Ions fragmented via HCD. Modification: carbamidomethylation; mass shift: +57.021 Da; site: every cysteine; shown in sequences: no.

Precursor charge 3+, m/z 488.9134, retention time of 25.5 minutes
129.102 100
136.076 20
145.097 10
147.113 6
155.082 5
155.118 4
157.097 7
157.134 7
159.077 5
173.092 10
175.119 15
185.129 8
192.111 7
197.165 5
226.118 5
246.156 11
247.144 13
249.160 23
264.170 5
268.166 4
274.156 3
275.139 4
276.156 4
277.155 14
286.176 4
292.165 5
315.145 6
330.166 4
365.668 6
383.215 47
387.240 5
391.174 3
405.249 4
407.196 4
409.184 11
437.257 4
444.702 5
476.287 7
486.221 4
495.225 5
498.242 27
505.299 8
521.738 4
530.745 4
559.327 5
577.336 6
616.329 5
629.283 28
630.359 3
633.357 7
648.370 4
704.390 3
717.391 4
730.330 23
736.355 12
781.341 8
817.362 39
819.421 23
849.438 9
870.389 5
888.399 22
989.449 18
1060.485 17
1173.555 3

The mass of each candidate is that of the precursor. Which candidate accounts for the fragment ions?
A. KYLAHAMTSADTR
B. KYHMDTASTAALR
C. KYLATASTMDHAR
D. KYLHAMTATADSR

Option C. Tally of matched b and y ions: 12 for A, 3 for B, 22 for C and 7 for D.

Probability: 0.99
Annotated peaks: 136.076 immonium Y, 145.097 int AT-CO, 155.082 int AT-H2O, 157.134 int LA-CO, 159.077 int AS, 173.092 int AT, 175.119 y1+, 185.129 int LA, 192.111 y3++, 246.156 y2+, 249.160 int YL-CO, 264.170 a2+, 268.166 int LAT-H2O, 274.156 b2-H2O+, 275.139 b2-NH3+, 277.155 int YL, 286.176 int LAT, 292.165 b2+, 315.145 y5++, 365.668 y6++, 383.215 y3+, 387.240 b3-H2O+, 405.249 b3+, 409.184 y7++, 444.702 y8++, 476.287 b4+, 486.221 y9-H2O++, 495.225 y9++, 498.242 y4+, 521.738 y10-H2O++, 530.745 y10++, 559.327 b5-H2O+, 577.336 b5+, 629.283 y5+, 630.359 b6-H2O+, 648.370 b6+, 717.391 b7-H2O+, 730.330 y6+, 817.362 y7+, 819.421 b8-NH3+, 870.389 y8-H2O+, 888.399 y8+, 989.449 y9+, 1060.485 y10+